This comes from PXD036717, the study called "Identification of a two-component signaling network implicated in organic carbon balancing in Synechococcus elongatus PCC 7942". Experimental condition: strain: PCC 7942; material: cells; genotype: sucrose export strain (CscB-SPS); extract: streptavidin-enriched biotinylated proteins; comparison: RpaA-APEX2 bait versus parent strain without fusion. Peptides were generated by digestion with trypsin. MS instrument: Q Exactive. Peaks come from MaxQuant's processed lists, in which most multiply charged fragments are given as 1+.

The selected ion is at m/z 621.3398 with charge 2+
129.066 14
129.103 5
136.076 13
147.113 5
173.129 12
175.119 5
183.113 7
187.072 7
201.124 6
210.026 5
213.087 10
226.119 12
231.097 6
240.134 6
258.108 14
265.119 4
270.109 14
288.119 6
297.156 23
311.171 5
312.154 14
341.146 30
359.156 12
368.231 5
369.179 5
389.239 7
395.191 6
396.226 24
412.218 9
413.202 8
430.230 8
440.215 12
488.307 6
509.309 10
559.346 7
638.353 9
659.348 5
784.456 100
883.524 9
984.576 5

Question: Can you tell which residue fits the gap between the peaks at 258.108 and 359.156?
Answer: The interval measures 101.048 and matches threonine (T), residue mass 101.048.

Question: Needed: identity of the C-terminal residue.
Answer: Residue: lysine (K).

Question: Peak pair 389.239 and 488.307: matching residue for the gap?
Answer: The spacing of 99.068 matches valine (V), whose residue mass is 99.068.

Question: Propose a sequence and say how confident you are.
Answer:
1. AGETVPQAVLEK, 0.99

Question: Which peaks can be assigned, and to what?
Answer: y1 = 147.11; y3 = 389.24; y4 = 488.31; y5 = 559.35; y7 = 784.46; y8 = 883.52; y9 = 984.58; b2 = 129.07; b3 = 258.11; b4 = 359.16; y1-H2O = 129.10; b4-H2O = 341.15; b5-H2O = 440.22; internal TV-CO = 173.13; internal TV-H2O = 183.11; internal GE = 187.07; internal TV = 201.12; internal ET-H2O = 213.09; internal PQ = 226.12; internal ET = 231.10; internal GET-H2O = 270.11; internal GET = 288.12; internal PQA = 297.16; internal VPQA = 396.23; internal PQAVL = 509.31; internal PQAVLE = 638.35

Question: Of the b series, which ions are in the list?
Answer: b2, b3 and b4.